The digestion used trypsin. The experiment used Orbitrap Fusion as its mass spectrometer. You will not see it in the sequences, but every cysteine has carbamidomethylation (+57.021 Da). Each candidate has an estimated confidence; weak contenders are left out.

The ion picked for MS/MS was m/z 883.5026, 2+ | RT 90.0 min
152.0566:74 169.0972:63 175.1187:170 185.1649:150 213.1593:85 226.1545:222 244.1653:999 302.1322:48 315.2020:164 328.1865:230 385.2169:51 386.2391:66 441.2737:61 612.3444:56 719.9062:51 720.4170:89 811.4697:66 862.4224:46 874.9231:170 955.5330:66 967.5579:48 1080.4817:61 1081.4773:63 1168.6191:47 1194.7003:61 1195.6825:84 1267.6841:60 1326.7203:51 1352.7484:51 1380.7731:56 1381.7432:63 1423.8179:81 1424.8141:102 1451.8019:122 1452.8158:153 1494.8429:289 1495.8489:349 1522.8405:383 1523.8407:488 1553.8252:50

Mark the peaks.
244.1653 y2 +PK
315.2020 y3 +A
386.2391 y4 +A
811.4697 y9
967.5579 y10 +R
1194.7003 y12 +QV
719.9062 y14²⁺ +LM
1553.8252 y15 +D
213.1593 b2 +VI
328.1865 b3 +D
441.2737 b4 +L
955.5330 b8
1267.6841 b12
1380.7731 b13 +L
1451.8019 b14 +A
1522.8405 b15 +A
226.1545 y2-H2O
185.1649 a2
1494.8429 a15
169.0972 int AP
1452.8158 b14+i
1495.8489 a15+i
1523.8407 b15+i

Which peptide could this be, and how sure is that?
* VIDLMQVRPSAGLAAPK (almost certain, 99%)

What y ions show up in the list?
y2, y3, y4, y9, y10, y12, y14 and y15.

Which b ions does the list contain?
b2, b3, b4, b8, b12, b13, b14 and b15.

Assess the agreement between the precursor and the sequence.
A theoretical m/z of 883.5033 puts the error at -0.8 ppm.